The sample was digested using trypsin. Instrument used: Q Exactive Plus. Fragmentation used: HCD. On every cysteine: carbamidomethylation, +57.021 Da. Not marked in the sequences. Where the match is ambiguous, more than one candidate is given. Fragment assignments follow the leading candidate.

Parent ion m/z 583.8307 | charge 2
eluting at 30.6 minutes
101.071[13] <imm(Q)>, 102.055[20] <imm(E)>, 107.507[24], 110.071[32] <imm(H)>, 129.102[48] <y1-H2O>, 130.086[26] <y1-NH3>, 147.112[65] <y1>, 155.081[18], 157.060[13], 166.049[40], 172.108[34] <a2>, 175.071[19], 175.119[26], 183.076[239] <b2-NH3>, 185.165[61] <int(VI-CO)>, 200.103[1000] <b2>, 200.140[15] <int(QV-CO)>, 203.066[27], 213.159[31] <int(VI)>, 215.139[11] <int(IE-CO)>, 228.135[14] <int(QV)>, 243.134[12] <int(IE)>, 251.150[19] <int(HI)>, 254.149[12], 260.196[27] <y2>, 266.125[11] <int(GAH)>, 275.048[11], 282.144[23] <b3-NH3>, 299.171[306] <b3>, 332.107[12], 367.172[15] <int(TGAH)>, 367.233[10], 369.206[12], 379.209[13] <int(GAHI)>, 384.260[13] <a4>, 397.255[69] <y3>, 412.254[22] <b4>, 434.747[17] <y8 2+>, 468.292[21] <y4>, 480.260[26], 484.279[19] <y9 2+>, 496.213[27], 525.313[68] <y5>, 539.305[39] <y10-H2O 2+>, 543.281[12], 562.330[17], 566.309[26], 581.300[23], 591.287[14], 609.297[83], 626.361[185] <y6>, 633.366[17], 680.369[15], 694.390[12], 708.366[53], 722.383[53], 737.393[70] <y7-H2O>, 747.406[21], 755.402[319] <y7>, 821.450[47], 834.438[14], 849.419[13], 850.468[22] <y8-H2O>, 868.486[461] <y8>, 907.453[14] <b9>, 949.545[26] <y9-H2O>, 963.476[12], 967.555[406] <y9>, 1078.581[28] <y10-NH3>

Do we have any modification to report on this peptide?
None to report.

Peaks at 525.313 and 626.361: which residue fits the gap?
Subtraction gives 101.048, which matches the residue mass of threonine (T) (101.048).

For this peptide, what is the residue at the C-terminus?
K = lysine.

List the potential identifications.
AQVIETGAHIK
Estimated probability: 99%

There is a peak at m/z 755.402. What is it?
m/z 755.402 is identified as y7, representing the last 7 residues (ETGAHIK), charge 1+.

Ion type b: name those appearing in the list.
b2, b3, b4 and b9.

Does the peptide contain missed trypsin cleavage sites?
Count: 0.

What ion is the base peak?
At m/z 200.103: b2, corresponding to the first 2 residues (AQ), charge 1+.